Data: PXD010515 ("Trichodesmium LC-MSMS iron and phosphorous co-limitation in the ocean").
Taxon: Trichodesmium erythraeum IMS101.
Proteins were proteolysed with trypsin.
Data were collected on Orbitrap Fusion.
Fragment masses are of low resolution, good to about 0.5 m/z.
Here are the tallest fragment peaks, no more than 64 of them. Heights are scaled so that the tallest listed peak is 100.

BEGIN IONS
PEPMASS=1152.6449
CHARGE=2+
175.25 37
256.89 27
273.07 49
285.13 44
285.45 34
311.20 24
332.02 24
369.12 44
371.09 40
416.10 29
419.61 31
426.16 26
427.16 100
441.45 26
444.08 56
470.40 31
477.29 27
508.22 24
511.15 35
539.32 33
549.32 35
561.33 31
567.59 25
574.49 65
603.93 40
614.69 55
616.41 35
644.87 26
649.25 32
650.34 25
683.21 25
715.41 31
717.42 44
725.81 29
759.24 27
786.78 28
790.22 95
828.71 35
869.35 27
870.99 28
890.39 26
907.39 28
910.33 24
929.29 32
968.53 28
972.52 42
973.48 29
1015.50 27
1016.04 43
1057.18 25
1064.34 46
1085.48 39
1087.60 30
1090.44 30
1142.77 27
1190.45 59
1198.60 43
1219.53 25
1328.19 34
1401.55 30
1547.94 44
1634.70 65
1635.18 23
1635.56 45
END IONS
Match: SELGGILSGYELLAIATTLAGVR - 90%
Modifications: none; Formula: C103H174N26O33; Calculated mass: 2303.2737 Da; Mass error: +0.7 ppm; Explained intensity: 25%; Protein match: Endonuclease MutS2 (mutS2, Q10ZB7); Protein positions: 80-102; Order not fixed by the main ion series: S1-G5, G9-E11, A14-A16, T18-V22
Ions assigned: 175.25 = y1, 369.12 = b4-H2O, 416.10 = a5, 426.16 = b5-H2O, 444.08 = b5, 539.32 = b6-H2O, 616.41 = y6, 717.42 = y7, 972.52 = y10, 973.48 = y10 iso1, 1085.48 = y11, 1198.60 = y12, 1219.53 = b12, 1547.94 = y15, 1634.70 = y16